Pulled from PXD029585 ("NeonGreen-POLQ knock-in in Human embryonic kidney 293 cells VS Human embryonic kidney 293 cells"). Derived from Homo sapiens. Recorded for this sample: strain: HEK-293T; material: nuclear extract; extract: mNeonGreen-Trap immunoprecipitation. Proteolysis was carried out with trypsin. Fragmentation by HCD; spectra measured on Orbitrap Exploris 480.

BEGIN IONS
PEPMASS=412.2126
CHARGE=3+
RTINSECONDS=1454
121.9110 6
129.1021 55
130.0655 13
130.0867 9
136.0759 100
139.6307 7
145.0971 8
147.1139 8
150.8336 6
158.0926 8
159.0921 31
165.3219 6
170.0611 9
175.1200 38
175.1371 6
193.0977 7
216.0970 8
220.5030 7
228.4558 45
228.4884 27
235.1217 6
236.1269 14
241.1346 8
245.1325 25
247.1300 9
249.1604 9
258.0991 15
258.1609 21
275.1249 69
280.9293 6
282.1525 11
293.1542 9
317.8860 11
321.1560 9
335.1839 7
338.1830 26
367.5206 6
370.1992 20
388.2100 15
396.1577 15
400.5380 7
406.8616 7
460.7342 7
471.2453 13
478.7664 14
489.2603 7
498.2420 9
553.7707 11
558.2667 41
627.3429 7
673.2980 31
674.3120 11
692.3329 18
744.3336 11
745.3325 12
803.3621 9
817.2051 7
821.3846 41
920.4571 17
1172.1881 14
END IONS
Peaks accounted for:
- 147.1139: y1
- 282.1525: y4²⁺
- 692.3329: y5
- 821.3846: y6
- 920.4571: y7
- 460.7342: y7²⁺
- 553.7707: y8²⁺
- 158.0926: b2²⁺
- 803.3621: b6
- 129.1021: y1-H2O
- 130.0867: y1-NH3
- 130.0655: y2-NH3²⁺
- 471.2453: b7-H2O²⁺
- 159.0921: W immonium
Possible identities:
1. KWVEEMREK (prob. 99%)
Elemental formula: C54H87N15O16S; Monoisotopic mass: 1233.6176 Da; Explained intensity: 25%; Cleavages seen: 7 of 8; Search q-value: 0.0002; Protein's organism: Homo sapiens; Precursor neutral mass: 1233.616 Da; Residues the ladder does not order: R7-E8